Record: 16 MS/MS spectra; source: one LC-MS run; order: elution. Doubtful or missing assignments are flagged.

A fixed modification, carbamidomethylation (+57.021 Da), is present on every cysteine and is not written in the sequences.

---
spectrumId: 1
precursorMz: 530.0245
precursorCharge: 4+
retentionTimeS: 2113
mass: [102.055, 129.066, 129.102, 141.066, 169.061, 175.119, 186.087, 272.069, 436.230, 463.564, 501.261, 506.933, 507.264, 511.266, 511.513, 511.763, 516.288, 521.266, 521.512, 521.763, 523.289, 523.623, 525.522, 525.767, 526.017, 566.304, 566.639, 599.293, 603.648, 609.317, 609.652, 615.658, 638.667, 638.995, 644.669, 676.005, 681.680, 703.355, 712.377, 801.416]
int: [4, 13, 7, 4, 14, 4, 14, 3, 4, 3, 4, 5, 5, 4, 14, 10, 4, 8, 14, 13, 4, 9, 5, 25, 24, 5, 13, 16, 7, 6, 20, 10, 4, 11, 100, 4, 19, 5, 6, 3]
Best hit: GQSSRPQDRHQKIYNFR, probability 90%
Assigned peaks: 175.119 is y1, 436.230 is y3, 599.293 is y4, 712.377 is y5, 801.416 is y12^2, 615.658 is y14^3, 644.669 is y15^3, 186.087 is b2, 703.355 is b12^2, 506.933 is b13^3, 169.061 is b2-17, 525.522 is precursor-18^4, 525.767 is precursor-17^4, 507.264 is b13^3 iso1, 526.017 is precursor-17^4 iso1

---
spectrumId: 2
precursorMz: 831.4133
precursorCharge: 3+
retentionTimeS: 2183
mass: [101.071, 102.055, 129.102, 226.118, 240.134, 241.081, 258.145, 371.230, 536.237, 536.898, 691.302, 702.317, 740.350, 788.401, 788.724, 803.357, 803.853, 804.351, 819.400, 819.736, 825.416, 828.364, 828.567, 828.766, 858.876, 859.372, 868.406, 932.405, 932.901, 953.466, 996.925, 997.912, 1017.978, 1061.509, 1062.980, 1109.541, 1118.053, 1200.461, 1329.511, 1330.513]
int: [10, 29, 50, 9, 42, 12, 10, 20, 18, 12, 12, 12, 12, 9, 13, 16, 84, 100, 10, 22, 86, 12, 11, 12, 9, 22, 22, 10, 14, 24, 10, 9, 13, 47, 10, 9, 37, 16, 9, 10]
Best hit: EKLSEGLGFKHDQESKESTTNK, probability 90%
Assigned peaks: 702.317 is y12^2, 868.406 is y15^2, 953.466 is y17^2, 1017.978 is y18^2, 1061.509 is y19^2, 1118.053 is y20^2, 788.401 is y21^3, 258.145 is b2, 371.230 is b3, 129.102 is y1-18, 1109.541 is y20-17^2, 240.134 is b2-18, 102.055 is a1, 825.416 is precursor-18^3, 101.071 is imm(Q)

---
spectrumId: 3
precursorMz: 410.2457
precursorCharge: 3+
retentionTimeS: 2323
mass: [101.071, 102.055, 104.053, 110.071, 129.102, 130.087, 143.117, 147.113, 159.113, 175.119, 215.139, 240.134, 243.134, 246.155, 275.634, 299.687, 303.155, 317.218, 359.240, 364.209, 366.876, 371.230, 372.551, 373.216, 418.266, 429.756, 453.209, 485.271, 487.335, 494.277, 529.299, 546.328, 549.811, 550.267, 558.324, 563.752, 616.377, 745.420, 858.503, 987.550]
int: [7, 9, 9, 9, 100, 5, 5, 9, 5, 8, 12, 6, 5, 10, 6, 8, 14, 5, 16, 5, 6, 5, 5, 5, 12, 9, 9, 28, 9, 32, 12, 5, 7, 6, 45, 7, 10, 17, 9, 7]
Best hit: LKEIEEKLAR, probability 99%
Assigned peaks: 175.119 is y1, 246.155 is y2, 359.240 is y3, 487.335 is y4, 616.377 is y5, 745.420 is y6, 373.216 is y6^2, 858.503 is y7, 429.756 is y7^2, 987.550 is y8, 494.277 is y8^2, 558.324 is y9^2, 372.551 is y9^3, 371.230 is b3, 299.687 is y5-18^2, 364.209 is y6-18^2, 485.271 is y8-18^2, 549.811 is y9-17^2, 215.139 is EI-28 internal, 243.134 is EI internal, 102.055 is imm(E)
Further peaks fit a co-eluting peptide: SVHEPMQTGLK, charge 3, m/z 409.54; its peaks: 147.113 is y1, 317.218 is y3, 418.266 is y4, 453.209 is b4, 546.328 is y5

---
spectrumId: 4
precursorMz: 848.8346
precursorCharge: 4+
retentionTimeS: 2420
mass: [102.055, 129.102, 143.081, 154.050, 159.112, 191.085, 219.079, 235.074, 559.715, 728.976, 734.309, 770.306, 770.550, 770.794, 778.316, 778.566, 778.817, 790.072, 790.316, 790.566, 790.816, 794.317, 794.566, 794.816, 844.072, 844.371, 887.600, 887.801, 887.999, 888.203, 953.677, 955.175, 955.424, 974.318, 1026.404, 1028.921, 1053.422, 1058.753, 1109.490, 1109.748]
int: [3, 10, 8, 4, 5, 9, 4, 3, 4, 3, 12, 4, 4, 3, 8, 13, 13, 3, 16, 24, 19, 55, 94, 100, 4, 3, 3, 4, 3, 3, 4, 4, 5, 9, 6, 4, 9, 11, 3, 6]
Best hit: SMPPQCSCEDIRLNSCHSDCKSCM(ox)CTR, probability 60%
Assigned peaks: 559.715 is y8^2, 734.309 is y17^3, 1026.404 is y24^3, 1058.753 is y25^3, 794.317 is y25^4, 219.079 is b2, 770.306 is b7-18, 191.085 is a2, 102.055 is imm(E), 794.566 is y25^4 iso1, 794.816 is y25^4 iso2

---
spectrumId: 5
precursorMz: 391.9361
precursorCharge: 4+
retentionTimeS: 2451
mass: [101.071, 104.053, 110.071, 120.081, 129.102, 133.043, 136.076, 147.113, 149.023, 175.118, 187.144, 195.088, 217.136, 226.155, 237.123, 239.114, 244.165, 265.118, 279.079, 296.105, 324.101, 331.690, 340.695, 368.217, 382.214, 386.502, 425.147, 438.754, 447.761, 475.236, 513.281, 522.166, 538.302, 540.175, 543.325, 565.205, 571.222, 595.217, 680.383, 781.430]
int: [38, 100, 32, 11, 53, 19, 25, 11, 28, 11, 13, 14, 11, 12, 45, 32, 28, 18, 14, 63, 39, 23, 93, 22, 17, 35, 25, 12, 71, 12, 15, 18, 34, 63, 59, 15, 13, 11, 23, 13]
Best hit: CYTDMITHGNKPK, probability 99%
Assigned peaks: 147.113 is y1, 244.165 is y2, 543.325 is y5, 680.383 is y6, 340.695 is y6^2, 781.430 is y7, 447.761 is y8^2, 513.281 is y9^2, 324.101 is b2, 425.147 is b3, 540.175 is b4, 129.102 is y1-18, 226.155 is y2-18, 382.214 is y7-18^2, 438.754 is y8-18^2, 522.166 is b4-18, 133.043 is a1, 296.105 is a2, 195.088 is HG internal, 237.123 is YT-28 internal, 239.114 is TH internal, 265.118 is YT internal, 104.053 is imm(M), 110.071 is imm(H), 136.076 is imm(Y)

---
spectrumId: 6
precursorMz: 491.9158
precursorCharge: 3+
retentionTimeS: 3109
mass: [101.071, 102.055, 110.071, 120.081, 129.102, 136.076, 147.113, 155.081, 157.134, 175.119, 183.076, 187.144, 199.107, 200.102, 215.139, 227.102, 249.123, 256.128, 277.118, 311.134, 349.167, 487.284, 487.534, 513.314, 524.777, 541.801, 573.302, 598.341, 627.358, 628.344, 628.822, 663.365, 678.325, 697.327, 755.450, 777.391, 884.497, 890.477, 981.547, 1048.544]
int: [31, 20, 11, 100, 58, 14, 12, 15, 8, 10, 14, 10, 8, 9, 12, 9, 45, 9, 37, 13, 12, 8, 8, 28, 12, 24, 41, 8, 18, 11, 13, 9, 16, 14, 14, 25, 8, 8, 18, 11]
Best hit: EAQPSAIVDEMRK, probability 99%
Assigned peaks: 147.113 is y1, 678.325 is y5, 777.391 is y6, 890.477 is y7, 1048.544 is y9, 524.777 is y9^2, 573.302 is y10^2, 129.102 is y1-18, 628.822 is y11-17^2, 183.076 is b2-18, 311.134 is b3-18, 102.055 is a1, 256.128 is PSA internal, 101.071 is imm(Q)

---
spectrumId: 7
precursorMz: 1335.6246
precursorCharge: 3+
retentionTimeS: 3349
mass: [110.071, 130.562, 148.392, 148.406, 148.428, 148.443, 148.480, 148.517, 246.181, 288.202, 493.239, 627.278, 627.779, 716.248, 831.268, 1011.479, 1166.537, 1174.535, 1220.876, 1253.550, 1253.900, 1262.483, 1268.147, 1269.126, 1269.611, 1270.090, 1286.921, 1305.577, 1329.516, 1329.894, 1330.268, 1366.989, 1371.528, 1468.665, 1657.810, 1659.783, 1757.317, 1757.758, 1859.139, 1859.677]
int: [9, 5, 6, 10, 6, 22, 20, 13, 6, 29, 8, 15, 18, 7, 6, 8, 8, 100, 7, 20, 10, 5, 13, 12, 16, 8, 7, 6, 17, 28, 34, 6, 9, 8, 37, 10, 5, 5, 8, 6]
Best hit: (ac)-AELHYQQQHQYPHRYPNDPYEQQTSYSTQVVK, probability 60%
Assigned peaks: 246.181 is y2, 1657.810 is y14, 1269.126 is y21^2, 493.239 is b4, 1305.577 is b10, 1468.665 is b11, 1011.479 is b15^2, 1174.535 is b18^2, 1757.758 is b28-18^2, 110.071 is imm(H)

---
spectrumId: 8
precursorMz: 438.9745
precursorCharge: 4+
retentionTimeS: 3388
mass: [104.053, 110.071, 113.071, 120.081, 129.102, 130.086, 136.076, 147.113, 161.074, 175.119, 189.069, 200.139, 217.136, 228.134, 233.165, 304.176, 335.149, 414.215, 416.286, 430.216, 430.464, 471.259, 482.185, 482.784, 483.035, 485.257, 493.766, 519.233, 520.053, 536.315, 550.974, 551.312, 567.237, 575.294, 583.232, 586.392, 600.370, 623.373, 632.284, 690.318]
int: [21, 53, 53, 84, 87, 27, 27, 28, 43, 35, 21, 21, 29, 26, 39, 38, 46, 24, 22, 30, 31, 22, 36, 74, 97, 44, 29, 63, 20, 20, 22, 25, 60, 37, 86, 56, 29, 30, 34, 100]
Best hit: KMEKELINLATM(ox)CR, probability 90%
Assigned peaks: 175.119 is y1, 335.149 is y2, 482.185 is y3, 583.232 is y4, 493.766 is b8^2, 519.233 is y4-64, 485.257 is b8-17^2, 104.053 is imm(M)

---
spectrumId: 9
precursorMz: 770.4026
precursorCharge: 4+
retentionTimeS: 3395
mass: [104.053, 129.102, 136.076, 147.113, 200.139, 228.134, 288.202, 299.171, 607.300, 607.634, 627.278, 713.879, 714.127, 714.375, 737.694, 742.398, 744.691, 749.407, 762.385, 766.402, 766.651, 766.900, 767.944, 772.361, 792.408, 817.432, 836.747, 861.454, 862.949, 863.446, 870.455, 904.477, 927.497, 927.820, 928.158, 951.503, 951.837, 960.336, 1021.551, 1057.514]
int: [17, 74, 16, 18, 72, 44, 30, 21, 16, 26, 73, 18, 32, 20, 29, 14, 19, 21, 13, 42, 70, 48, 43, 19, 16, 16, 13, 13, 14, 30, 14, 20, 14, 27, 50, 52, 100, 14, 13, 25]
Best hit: NLAAQAKDATLEKGQQGYAVTKDTISSAAK, probability 60%
Assigned peaks: 147.113 is y1, 792.408 is y8, 1021.551 is y10, 228.134 is b2, 299.171 is b3, 862.949 is b17^2, 129.102 is y1-18, 200.139 is a2, 136.076 is imm(Y)

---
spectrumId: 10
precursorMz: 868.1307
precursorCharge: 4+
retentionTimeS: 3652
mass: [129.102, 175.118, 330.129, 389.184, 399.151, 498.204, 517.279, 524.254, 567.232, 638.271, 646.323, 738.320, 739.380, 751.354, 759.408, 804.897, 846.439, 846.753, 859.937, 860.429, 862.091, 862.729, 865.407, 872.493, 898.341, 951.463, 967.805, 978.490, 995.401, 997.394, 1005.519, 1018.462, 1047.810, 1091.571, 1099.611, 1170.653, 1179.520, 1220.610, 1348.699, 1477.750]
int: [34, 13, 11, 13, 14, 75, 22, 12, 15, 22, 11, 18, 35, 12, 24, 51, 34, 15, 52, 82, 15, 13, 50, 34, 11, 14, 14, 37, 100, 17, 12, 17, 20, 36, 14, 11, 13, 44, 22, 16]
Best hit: (ac)-ADTSGGDAVRPVVICDNKCGCTVPCTGGSTCR, probability 60%
Assigned peaks: 175.118 is y1, 738.320 is y7, 898.341 is y8, 995.401 is y9, 498.204 is y9^2, 330.129 is b3, 399.151 is b4-18, 1179.520 is b22-18^2
Further peaks fit a co-eluting peptide: KMEKELINLATMCR, charge 2, m/z 868.95; its peaks: 389.184 is b3, 517.279 is b4, 638.271 is y5, 646.323 is b5, 751.354 is y6, 759.408 is b6, 872.493 is b7, 978.490 is y8, 1091.571 is y9, 1099.611 is b9, 1170.653 is b10, 1220.610 is y10, 1348.699 is y11, 1477.750 is y12

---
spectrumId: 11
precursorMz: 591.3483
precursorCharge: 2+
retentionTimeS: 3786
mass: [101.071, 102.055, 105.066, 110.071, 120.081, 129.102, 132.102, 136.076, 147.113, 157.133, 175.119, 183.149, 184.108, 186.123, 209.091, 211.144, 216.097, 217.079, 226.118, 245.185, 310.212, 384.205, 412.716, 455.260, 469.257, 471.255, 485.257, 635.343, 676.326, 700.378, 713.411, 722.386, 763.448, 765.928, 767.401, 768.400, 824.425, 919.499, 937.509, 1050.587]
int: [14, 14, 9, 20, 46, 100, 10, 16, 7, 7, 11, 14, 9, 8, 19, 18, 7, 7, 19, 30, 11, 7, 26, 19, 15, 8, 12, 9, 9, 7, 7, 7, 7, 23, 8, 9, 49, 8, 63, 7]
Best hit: SSKPAPAQGLIL, probability 90%
Assigned peaks: 132.102 is y1, 245.185 is y2, 471.255 is b5, 767.401 is b8, 384.205 is b8^2, 824.425 is b9, 412.716 is b9^2, 937.509 is b10, 469.257 is b10^2, 1050.587 is b11, 919.499 is b10-18, 101.071 is imm(Q)

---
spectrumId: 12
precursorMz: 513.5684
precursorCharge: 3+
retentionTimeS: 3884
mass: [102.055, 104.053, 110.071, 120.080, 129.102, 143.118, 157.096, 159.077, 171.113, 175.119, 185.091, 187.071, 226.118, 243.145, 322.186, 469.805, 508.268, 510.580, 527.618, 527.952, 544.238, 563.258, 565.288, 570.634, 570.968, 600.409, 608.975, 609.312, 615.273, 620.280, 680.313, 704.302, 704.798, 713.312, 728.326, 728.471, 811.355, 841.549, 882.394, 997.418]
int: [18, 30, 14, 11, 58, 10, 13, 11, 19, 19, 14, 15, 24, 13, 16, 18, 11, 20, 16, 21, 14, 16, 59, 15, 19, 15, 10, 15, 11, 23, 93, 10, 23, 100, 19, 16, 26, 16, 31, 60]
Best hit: IGENKDAMDGWFR, probability 90%
Assigned peaks: 175.119 is y1, 322.186 is y2, 508.268 is y3, 565.288 is y4, 680.313 is y5, 811.355 is y6, 882.394 is y7, 997.418 is y8, 563.258 is y9^2, 620.280 is y10^2, 713.312 is y12^2, 171.113 is b2, 704.302 is y12-18^2, 704.798 is y12-17^2, 143.118 is a2, 159.077 is GE-28 internal, 187.071 is GE internal, 243.145 is NK internal, 102.055 is imm(E), 104.053 is imm(M), 120.080 is imm(F)

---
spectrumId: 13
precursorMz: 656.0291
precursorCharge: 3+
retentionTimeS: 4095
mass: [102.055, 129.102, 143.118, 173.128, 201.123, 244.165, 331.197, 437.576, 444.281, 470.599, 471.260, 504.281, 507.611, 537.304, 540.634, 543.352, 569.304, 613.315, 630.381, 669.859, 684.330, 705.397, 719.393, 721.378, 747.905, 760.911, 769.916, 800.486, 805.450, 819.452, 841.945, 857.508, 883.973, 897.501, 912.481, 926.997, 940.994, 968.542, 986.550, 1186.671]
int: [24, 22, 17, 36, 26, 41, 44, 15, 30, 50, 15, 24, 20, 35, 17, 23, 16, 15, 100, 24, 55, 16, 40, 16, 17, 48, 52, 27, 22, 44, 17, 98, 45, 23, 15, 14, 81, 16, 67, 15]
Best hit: LGILQFYKVDDSGKVQR, probability 60%
Assigned peaks: 721.378 is y12^2, 841.945 is y14^2, 926.997 is y16^2, 143.118 is a2
Further peaks fit a co-eluting peptide: LRSPDDERKQIVTVEGGLSVISPK, charge 4, m/z 656.62; its peaks: 244.165 is y2, 331.197 is y3, 444.281 is y4, 543.352 is y5, 569.304 is b5, 630.381 is y6, 684.330 is b6, 800.486 is y8, 857.508 is y9, 986.550 is y10, 1186.671 is y12

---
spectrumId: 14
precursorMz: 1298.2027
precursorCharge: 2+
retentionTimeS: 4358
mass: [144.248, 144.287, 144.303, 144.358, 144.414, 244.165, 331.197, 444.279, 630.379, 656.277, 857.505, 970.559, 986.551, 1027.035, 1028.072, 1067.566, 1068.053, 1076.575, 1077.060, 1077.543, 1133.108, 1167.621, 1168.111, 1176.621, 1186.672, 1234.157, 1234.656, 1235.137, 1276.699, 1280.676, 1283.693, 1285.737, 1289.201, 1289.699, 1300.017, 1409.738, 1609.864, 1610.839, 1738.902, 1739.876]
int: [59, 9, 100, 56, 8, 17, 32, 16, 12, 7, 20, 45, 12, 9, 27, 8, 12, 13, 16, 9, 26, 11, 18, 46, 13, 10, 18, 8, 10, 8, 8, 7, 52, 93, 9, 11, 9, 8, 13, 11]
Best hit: LQSPDDERKQIVTVEGGLSVISPK, probability 90%
Assigned peaks: 244.165 is y2, 331.197 is y3, 444.279 is y4, 630.379 is y6, 857.505 is y9, 986.551 is y10, 1186.672 is y12, 1285.737 is y13, 970.559 is y18^2, 1028.072 is y19^2, 656.277 is b6, 1409.738 is b12, 1609.864 is b14, 1738.902 is b15, 1027.035 is b19^2, 1076.575 is b20^2, 1133.108 is b21^2, 1176.621 is b22^2, 1077.060 is y20-17^2, 1067.566 is b20-18^2, 1068.053 is b20-17^2, 1167.621 is b22-18^2, 1168.111 is b22-17^2, 1289.201 is precursor-18^2, 1289.699 is precursor-17^2

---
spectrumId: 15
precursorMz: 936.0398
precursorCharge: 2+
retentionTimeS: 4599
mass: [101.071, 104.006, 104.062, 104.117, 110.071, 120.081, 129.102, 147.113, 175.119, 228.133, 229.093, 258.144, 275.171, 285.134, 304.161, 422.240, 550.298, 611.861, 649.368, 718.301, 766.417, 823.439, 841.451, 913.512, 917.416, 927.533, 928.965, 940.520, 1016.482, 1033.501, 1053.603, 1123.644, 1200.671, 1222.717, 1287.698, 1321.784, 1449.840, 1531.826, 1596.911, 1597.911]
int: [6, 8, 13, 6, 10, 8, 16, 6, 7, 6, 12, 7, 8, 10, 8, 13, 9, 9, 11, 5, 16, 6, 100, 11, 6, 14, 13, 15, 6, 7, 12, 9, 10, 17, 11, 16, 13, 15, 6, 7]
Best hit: RLVLSENTPLVVQFQK, probability 90%
Assigned peaks: 147.113 is y1, 275.171 is y2, 422.240 is y3, 550.298 is y4, 649.368 is y5, 913.512 is b8, 1123.644 is b10, 1222.717 is b11, 611.861 is b11^2, 1321.784 is b12, 1449.840 is b13, 1596.911 is b14, 129.102 is y1-18, 258.144 is y2-17, 927.533 is precursor-17^2, 101.071 is imm(Q), 120.081 is imm(F), 1597.911 is b14 iso1

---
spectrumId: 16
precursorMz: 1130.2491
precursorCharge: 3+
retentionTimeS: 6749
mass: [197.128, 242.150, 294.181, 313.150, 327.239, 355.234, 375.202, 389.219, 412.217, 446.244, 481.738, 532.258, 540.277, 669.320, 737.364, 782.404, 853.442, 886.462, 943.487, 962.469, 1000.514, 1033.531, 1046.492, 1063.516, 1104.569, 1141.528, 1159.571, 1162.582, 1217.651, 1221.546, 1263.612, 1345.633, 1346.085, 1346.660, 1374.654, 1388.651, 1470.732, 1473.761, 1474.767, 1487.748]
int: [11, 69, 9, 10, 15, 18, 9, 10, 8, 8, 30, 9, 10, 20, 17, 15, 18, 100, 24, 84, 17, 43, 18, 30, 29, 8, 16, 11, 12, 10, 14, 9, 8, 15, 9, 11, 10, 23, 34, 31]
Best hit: NFLAGSQDNVISQIPSQVQELAFLGSAQAVEK, probability 60%
Assigned peaks: 375.202 is b3, 446.244 is b4, 1046.492 is b10, 1159.571 is b11, 1374.654 is b13, 1487.748 is b14, 1473.761 is y14-17, 1470.732 is b14-17, 1346.660 is a13, 1474.767 is y14-17 iso1
Further peaks fit a co-eluting peptide: GALIFGDAPNNMQQFHNQDIFHDLAFTPLTVTPQGEYNVR, charge 4, m/z 1129.80; its peaks: 242.150 is b3, 355.234 is b4, 962.469 is y8, 1063.516 is y9, 1162.582 is y10

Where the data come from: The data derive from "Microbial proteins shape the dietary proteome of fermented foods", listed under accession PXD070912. The digestion used trypsin. Acquired on Orbitrap Exploris 480 with HCD.